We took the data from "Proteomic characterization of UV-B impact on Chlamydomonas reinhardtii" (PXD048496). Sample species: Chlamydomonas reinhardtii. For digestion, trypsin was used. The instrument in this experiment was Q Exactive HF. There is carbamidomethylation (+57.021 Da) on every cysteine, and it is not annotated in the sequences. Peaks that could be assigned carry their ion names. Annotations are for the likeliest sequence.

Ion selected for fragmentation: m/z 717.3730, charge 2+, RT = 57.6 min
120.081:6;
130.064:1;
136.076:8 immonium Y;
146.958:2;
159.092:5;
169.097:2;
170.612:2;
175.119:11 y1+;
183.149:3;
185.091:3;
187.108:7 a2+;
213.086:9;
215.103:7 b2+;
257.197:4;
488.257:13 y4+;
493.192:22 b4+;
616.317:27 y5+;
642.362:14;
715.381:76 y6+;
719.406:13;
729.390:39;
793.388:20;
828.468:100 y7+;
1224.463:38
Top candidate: DVYDIIVQNAQR, high, 99%
Mass error: +0.3 ppm | Intensity explained: 63% | Backbone bonds with an ion: 7 of 11 | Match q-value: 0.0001 | Measured neutral mass: 1432.731 Da